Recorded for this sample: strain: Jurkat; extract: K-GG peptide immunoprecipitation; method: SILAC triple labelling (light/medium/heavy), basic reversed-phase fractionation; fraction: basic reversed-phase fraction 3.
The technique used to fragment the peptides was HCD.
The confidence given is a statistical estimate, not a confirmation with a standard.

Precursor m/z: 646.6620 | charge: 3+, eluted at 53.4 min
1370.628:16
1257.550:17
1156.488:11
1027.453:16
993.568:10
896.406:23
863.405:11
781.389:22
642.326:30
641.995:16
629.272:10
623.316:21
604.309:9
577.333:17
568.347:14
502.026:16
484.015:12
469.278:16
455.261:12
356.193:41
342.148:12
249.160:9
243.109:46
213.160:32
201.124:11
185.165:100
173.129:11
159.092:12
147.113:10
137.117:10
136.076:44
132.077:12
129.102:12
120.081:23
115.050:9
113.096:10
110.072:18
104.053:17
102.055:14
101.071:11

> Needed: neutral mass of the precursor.
1936.964 Da, which is the difference m/z − 1.00728 multiplied by 3.

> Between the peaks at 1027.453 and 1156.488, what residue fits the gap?
A difference of 129.035 is observed; it matches glutamate (E), residue mass 129.043.

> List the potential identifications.
VINQILTEMDGM[Oxidation]STKKN (0.99)

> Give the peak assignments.
577.333,y5
781.389,y7
896.406,y8
1027.453,y9
1156.488,y10
1257.550,y11
629.272,y11²⁺
1370.628,y12
863.405,y15²⁺
213.160,b2
455.261,b4
568.347,b5
115.050,y1-H2O
185.165,a2
243.109,int. NQ
356.193,int. INQ
469.278,int. INQI
101.071,imm(Q)
102.055,imm(E)
104.053,imm(M)